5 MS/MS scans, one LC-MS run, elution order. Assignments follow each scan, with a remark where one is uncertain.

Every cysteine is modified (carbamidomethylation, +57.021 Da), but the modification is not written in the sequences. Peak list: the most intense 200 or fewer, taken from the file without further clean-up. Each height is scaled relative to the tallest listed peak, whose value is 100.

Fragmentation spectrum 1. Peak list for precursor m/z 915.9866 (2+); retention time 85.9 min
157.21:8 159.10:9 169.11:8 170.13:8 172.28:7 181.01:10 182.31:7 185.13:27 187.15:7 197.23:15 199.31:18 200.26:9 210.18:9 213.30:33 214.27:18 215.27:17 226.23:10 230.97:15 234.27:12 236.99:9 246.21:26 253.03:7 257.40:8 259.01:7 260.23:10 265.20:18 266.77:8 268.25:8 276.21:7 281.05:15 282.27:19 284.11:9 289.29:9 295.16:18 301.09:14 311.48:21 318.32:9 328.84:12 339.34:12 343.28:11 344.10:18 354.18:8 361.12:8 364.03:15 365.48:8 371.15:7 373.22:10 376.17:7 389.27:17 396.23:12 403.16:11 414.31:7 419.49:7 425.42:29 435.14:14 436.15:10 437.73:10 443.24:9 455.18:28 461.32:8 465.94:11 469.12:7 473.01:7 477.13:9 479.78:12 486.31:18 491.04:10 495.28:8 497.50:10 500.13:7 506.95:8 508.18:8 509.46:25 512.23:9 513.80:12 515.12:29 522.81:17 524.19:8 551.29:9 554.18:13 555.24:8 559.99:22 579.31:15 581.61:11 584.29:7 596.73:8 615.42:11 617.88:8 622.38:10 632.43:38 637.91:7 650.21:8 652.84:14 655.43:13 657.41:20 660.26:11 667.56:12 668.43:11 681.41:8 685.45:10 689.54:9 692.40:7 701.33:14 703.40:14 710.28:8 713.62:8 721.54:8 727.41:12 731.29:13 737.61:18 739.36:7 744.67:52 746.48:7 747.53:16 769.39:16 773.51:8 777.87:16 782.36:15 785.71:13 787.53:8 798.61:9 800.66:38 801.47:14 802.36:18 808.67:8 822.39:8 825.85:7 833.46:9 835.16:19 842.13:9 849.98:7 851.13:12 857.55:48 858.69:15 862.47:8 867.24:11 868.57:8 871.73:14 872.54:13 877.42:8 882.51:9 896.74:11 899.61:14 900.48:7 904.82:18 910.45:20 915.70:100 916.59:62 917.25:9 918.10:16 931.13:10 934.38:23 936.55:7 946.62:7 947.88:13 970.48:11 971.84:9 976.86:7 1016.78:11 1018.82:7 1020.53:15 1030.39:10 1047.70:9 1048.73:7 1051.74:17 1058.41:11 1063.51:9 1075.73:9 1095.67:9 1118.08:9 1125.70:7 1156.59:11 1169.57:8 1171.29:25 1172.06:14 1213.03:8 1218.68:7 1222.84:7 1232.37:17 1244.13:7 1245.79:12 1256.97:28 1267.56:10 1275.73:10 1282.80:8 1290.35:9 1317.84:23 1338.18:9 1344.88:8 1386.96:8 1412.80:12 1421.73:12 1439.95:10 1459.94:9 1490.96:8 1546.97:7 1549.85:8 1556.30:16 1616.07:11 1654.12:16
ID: VIANDFSLIGPAQVEEK selected as M+1 - good, 90%
Backbone bonds with an ion: 9 of 16; Measured neutral mass: 1829.959 Da (M+1 peak)
Matched peaks:
ion	m/z
a2	185.13
b2	213.30
y2	276.21
b5-18	495.28
y5-17	615.42
y5	632.43
y6-18	685.45
y6	703.40
b7	747.53
y7	800.66
y7+i	801.47
y8	857.55
y8+i	858.69
y12	1317.84
y14	1546.97

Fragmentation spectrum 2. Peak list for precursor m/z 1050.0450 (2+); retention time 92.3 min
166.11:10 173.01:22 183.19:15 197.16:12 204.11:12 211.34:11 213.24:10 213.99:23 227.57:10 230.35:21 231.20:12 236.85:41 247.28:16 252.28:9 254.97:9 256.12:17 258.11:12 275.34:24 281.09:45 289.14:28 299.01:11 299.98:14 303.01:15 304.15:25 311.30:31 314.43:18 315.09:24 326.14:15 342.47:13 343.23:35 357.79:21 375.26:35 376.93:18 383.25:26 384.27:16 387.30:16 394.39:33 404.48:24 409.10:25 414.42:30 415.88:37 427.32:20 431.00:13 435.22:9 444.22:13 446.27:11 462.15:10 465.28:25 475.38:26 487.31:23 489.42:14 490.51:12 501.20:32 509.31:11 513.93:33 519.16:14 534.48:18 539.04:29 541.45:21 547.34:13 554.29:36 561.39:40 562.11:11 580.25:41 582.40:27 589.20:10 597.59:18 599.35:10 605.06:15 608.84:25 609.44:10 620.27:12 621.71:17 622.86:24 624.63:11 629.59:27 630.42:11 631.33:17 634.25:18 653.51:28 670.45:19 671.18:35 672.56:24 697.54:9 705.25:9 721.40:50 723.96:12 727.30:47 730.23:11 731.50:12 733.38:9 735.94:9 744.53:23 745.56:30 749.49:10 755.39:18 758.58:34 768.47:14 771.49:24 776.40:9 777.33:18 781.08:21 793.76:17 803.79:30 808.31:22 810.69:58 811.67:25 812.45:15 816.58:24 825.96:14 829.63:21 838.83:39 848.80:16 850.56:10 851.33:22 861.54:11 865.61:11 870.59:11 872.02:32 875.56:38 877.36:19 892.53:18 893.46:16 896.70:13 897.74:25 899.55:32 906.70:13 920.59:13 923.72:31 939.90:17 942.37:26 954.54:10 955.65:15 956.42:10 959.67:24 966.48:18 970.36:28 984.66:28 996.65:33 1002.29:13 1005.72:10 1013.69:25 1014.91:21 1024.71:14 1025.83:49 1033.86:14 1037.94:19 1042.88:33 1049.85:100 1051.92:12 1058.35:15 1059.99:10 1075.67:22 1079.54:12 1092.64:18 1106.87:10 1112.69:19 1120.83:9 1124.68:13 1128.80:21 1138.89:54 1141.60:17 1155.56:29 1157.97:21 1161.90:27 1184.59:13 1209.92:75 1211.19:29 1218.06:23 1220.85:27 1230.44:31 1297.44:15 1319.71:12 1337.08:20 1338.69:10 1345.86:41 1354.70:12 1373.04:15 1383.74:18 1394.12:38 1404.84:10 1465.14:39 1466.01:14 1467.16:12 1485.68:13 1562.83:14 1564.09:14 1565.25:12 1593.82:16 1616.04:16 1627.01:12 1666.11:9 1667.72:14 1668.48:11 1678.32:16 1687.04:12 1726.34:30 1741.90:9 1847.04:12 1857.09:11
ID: SADSASDAALANTLPGGLLTPR selected as M+1 - tentative, 50%; or none of these - tentative, 50%
Measured neutral mass: 2098.075 Da (M+1 peak)
Matched peaks:
ion	m/z
b9	776.40
y8	810.69
y8+i	811.67
a10	861.54
y9-17	906.70
y9	923.72
y10	1024.71
y11-18	1120.83
y11	1138.89
y12	1209.92
y14	1394.12
y15	1465.14
y15+i	1466.01

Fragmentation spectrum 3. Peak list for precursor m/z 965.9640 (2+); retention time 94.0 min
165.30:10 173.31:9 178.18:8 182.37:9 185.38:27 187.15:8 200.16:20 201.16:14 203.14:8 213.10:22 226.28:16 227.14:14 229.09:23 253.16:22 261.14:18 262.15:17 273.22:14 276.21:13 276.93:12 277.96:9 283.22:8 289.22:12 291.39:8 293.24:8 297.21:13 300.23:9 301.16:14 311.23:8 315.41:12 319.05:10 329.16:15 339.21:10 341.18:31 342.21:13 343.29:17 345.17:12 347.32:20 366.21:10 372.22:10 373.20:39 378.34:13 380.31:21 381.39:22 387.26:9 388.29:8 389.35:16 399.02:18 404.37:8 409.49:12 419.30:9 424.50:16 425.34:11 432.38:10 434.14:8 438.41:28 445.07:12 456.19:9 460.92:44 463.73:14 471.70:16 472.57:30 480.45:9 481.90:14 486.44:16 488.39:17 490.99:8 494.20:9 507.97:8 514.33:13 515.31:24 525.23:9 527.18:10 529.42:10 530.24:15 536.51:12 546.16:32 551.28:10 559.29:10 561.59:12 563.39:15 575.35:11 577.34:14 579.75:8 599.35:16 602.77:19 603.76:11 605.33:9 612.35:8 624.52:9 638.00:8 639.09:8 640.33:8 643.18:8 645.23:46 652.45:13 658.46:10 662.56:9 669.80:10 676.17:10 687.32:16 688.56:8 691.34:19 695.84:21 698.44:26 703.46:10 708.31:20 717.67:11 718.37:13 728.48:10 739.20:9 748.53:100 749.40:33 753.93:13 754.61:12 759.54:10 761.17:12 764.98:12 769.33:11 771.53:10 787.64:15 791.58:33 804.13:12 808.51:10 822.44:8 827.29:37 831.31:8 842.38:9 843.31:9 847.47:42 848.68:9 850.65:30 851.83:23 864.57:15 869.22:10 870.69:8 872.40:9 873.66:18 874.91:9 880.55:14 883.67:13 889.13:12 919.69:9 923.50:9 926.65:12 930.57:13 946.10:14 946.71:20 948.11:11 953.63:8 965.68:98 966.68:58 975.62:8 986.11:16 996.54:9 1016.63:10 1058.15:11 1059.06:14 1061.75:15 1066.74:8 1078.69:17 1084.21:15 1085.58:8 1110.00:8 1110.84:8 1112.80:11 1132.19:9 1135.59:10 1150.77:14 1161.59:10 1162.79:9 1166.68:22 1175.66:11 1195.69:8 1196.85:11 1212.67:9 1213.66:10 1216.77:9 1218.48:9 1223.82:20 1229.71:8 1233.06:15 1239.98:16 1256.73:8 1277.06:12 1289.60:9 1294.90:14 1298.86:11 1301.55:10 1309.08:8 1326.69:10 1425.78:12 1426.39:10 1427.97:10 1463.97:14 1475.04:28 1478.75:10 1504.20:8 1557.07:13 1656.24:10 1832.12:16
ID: FQASAAGFGFVVPDSNMGK selected as M+1 - fair, 65%; or none of these - speculative, 35%
Measured neutral mass: 1929.913 Da (M+1 peak)
Matched peaks:
ion	m/z
b2	276.21
a3	319.05
b3-18	329.16
b3	347.32
b4	434.14
b6-17	559.29
a7	605.33
y7	748.53
y7+i	749.40
y8	847.47
y14	1425.78

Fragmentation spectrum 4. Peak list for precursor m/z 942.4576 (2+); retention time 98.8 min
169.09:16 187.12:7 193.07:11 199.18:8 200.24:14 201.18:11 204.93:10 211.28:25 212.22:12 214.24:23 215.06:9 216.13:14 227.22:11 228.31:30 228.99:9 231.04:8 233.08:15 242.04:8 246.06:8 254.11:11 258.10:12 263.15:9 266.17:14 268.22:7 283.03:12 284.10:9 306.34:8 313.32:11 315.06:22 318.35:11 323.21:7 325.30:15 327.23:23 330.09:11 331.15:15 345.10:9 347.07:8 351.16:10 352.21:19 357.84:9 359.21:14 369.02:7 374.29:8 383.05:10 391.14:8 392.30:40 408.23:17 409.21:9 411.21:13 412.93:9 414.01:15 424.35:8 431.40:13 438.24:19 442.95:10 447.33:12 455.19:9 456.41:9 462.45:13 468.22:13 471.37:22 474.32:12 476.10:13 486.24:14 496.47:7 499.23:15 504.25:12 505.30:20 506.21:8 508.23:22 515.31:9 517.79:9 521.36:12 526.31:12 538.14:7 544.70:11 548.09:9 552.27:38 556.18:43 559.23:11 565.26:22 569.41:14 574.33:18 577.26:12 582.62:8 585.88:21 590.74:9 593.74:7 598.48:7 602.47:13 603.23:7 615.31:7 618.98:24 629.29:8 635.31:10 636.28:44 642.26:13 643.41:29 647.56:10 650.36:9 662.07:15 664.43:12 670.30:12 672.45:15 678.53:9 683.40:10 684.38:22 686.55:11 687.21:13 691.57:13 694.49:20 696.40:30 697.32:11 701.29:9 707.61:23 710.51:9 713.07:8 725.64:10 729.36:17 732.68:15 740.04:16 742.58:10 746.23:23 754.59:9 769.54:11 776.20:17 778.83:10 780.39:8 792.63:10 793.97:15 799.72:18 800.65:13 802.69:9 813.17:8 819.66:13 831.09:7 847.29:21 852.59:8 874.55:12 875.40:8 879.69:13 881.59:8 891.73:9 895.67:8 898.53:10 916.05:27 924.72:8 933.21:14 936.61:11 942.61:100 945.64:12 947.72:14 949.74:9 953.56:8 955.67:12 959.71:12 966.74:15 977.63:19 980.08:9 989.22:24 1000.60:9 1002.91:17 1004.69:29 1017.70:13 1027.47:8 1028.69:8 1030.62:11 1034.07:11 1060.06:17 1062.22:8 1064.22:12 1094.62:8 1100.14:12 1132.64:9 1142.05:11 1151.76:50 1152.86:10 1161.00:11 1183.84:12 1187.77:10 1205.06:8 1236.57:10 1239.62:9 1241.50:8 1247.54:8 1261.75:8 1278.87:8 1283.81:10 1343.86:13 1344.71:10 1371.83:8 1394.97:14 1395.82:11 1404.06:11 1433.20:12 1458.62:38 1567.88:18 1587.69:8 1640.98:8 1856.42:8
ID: ENPDLYFGLVDDVSTAK selected as M+1 - speculative, 20%; or LNVVDCGDLVYAFGDAR - speculative, 20%; or none of these - tentative, 60%
The evidence is split between these peptides.
Measured neutral mass: 1882.901 Da (M+1 peak)
Matched peaks (first sequence):
ion	m/z
a2	216.13
b3-18	323.21
b4-18	438.24
y5	505.30
y5+i	506.21
b5-17	552.27
b5	569.41
prec-18^2	933.21
y10	1004.69
y11	1151.76
y11+i	1152.86

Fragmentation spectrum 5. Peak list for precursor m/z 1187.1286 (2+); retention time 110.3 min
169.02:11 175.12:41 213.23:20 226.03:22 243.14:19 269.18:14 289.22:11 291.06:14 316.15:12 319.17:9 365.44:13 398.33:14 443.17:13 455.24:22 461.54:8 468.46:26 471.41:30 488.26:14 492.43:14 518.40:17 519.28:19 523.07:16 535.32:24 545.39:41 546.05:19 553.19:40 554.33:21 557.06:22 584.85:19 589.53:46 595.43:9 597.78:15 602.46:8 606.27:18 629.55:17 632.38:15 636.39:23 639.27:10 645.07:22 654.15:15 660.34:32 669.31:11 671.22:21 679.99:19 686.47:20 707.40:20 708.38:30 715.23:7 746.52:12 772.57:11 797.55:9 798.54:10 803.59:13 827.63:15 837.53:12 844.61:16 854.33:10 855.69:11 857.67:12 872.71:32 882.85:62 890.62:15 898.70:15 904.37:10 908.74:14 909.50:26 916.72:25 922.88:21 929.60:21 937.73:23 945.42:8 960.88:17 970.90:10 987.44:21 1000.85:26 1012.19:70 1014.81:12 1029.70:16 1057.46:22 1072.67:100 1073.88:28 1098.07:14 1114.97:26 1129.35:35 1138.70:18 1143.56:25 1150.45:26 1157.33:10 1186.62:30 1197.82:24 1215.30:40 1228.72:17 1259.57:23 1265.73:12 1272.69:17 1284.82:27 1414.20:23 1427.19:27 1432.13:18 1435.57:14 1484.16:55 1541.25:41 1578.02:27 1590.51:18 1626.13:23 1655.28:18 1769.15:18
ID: SSFVNALLGAQVLPEGVTPTTDR selected as M+1 - firm, 98%
Backbone bonds with an ion: 10 of 22; Measured neutral mass: 2372.243 Da (M+1 peak)
Matched peaks:
ion	m/z
b2 or y1	175.12
y4	492.43
b5-17	518.40
b5	535.32
y5	589.53
b6	606.27
y7-17	772.57
y16^2	827.63
b9-17	872.71
b10	960.88
y10	1072.67
y12	1284.82
y14	1484.16
y15	1541.25

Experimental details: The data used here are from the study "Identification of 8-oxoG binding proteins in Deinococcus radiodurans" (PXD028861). The sample comes from Deinococcus radiodurans R1 = ATCC 13939 = DSM 20539. The study searches for proteins in Deinococcus radiodurans that preferentially bind RNA carrying the oxidative lesion 8-oxoG. Whole-cell lysates were pulled down with biotinylated RNA oligonucleotides carrying 8-oxoG or unmodified guanine, and the bound proteins were identified by LC-MS/MS and compared between the two baits. Experimental condition: strain: R1 (ATCC 13939); material: whole-cell lysate; genotype: wild type; treatment: 8-oxoG-modified RNA bait; medium: TGY; time: harvested at OD600 0.8; extract: RNA affinity pull-down eluate. Enzymatic digestion was performed using trypsin. Fragmentation = HCD. Fragment masses are of low resolution, good to about 0.5 m/z.